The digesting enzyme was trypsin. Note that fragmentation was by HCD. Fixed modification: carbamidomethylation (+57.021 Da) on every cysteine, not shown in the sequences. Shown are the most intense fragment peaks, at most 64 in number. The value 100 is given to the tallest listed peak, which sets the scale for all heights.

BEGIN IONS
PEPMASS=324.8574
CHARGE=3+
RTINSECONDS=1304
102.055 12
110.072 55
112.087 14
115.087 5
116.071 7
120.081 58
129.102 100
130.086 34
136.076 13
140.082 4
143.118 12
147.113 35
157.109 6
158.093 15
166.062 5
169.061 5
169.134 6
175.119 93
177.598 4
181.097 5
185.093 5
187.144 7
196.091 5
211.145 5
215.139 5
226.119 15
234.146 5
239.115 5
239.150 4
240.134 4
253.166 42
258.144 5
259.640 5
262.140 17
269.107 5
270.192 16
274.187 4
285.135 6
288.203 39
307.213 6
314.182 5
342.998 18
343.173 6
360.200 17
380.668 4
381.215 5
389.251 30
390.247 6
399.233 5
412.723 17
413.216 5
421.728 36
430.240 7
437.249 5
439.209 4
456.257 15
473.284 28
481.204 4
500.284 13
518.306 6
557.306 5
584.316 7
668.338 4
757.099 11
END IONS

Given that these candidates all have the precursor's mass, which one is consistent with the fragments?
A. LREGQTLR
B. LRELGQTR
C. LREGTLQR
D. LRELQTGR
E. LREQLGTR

Candidate A: LREGQTLR.

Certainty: 99%
Assignments: 175.12 y1; 288.20 y2; 389.25 y3; 430.24 y7 2+; 270.19 b2; 399.23 b3; 456.26 b4; 584.32 b5; 157.11 y1-H2O; 158.09 y1-NH3; 500.28 y4-NH3; 557.31 y5-NH3; 421.73 y7-NH3 2+; 253.17 b2-NH3; 668.34 b6-NH3; 343.17 int REG; 102.06 immonium E; 112.09 immonium R-NH3